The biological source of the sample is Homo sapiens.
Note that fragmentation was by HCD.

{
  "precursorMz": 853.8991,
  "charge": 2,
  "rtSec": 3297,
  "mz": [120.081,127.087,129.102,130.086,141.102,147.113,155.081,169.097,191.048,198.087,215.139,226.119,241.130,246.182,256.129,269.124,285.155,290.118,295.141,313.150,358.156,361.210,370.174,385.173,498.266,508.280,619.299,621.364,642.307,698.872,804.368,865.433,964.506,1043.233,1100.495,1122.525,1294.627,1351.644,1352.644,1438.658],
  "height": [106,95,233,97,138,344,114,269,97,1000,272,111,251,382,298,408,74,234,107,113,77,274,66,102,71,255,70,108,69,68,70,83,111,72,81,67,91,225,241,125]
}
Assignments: F immonium at 120.08, y1-H2O at 129.10, y1-NH3 at 130.09, int. PA-CO at 141.10, y1 at 147.11, int. PA at 169.10, b2 at 198.09, a3 at 241.13, y2 at 246.18, int. PAS at 256.13, b3 at 269.12, int. PASG at 313.15, y3 at 361.21, int. PASGG at 370.17, y4 at 508.28, y11++ at 619.30, y5 at 621.36, y7 at 865.43, y8 at 964.51, y12 at 1294.63, y13 at 1351.64, y13 iso1 at 1352.64, y14 at 1438.66
Sequence: (carb)-GPASGGSGEVDELFDVK
Conf.: confident, 99%
Alternative assignments: nothing close
Precursor error: +2.4 ppm
Explained intensity: 75%
Protein: Coatomer subunit epsilon (COPE, O14579)
Residues: 7-23
Taxon: Homo sapiens
Observed mass: 1705.784 Da
Order taken from the database: G1-P2, S7-E9, D11-E12